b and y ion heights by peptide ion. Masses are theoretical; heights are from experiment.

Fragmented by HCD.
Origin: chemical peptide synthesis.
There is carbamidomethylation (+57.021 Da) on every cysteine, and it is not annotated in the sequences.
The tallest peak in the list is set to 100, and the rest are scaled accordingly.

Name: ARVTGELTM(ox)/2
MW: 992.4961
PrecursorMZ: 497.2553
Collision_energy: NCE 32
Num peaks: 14
166.053 100 y1
228.146 3 b2
267.101 57 y2
307.666 1 b6 2+
327.214 2 b3
364.208 1 b7 2+
380.185 3 y3
414.732 6 b8 2+
428.262 4 b4
485.283 5 b5
566.249 1 y5
614.326 89 b6
727.410 52 b7
828.457 34 b8

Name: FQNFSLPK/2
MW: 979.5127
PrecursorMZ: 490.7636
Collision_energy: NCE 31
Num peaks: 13
147.113 9 y1
244.166 100 y2
276.134 31 b2
296.179 1 y5 2+
357.250 10 y3
390.177 7 b3
417.229 2 y7 2+
444.282 13 y4
537.246 1 b4
591.350 15 y5
705.393 67 y6
737.362 1 b6
833.452 16 y7

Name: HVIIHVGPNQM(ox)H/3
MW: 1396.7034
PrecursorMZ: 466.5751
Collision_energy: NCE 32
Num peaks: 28
156.077 47 y1
237.135 45 b2
300.684 100 b5 2+
303.112 11 y2
321.637 19 y5 2+
350.148 15 y6 2+
350.219 46 b3
378.729 15 b7 2+
399.682 4 y7 2+
427.256 2 b8 2+
431.171 5 y3
463.303 94 b4
468.211 10 y8 2+
484.277 13 b9 2+
524.753 2 y9 2+
545.214 11 y4
548.307 22 b10 2+
581.295 6 y10 2+
600.362 42 b5
621.824 2 b11 2+
630.830 4 y11 2+
642.266 17 y5
699.288 40 y6
699.430 4 b6
756.452 3 b7
798.356 13 y7
935.415 1 y8
967.547 1 b9

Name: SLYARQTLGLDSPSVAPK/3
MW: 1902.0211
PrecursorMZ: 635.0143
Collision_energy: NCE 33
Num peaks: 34
147.113 20 y1
201.123 55 b2
244.166 100 y2
251.155 2 y5 2+
299.682 24 y6 2+
315.203 45 y3
343.198 8 y7 2+
364.187 7 b3
410.719 9 b7 2+
414.271 6 y4
457.253 4 y9 2+
467.261 2 b8 2+
495.772 2 b9 2+
501.303 11 y5
591.325 9 b5
598.356 60 y6
653.344 3 b12 2+
685.388 50 y7
719.383 10 b6
734.910 6 y14 2+
745.386 3 b14 2+
770.428 19 y15 2+
800.415 73 y8
820.431 36 b7
830.439 2 b16 2+
851.960 77 y16 2+
913.499 11 y9
933.515 17 b8
970.520 49 y10
990.537 53 b9
1083.604 4 y11
1103.621 5 b10
1218.648 5 b11
1305.680 3 b12

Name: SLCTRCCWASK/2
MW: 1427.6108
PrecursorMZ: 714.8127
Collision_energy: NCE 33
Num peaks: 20
147.113 56 y1
201.123 16 b2
234.145 100 y2
305.182 45 y3
361.154 5 b3
491.261 7 y4
562.725 9 b8 2+
614.755 24 y9 2+
618.303 16 b5
651.292 8 y5
671.297 7 y10 2+
778.333 6 b6
811.323 8 y6
938.364 32 b7
967.424 11 y7
1068.471 10 y8
1124.443 25 b8
1195.481 53 b9
1228.502 29 y9
1282.513 25 b10